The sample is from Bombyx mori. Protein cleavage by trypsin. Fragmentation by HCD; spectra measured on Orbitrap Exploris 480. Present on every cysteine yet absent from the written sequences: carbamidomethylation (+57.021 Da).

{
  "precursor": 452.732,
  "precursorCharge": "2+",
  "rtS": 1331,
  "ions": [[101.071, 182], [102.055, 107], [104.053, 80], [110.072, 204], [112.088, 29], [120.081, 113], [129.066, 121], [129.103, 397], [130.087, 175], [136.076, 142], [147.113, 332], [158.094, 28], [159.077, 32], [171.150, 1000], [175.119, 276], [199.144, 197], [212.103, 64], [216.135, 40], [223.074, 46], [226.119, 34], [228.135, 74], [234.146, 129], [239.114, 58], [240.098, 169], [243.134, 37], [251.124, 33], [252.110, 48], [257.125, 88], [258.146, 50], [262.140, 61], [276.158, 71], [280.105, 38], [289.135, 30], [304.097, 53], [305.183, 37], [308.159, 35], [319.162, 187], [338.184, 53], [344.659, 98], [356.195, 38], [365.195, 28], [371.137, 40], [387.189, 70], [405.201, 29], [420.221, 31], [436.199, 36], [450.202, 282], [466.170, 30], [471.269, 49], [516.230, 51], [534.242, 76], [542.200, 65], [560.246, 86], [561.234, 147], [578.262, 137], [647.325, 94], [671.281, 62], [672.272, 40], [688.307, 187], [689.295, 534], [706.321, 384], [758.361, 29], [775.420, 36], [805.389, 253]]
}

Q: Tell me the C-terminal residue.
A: K (lysine).

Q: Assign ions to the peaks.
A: 147.113 y1+ +K, 262.140 y2+ +D, 319.162 y3+ +G, 450.202 y4+ +M, 578.262 y5+ +Q, 706.321 y6+ +Q, 805.389 y7+ +V, 199.144 b2+ +VV, 129.103 y1-H2O+, 130.087 y1-NH3+, 560.246 y5-H2O+, 561.234 y5-NH3+, 688.307 y6-H2O+, 689.295 y6-NH3+, 344.659 y6-H2O++, 171.150 a2+, 228.135 VQ internal, 257.125 QQ internal, 304.097 MGD internal, 356.195 VQQ internal, 101.071 immonium Q, 104.053 immonium M

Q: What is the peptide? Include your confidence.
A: VVQQMGDK
Match probability: 0.99

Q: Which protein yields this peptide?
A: Pyruvate carboxylase (A0A8R2GAI3), residues 148 to 155; the same sequence is also encoded elsewhere (other genes: 3).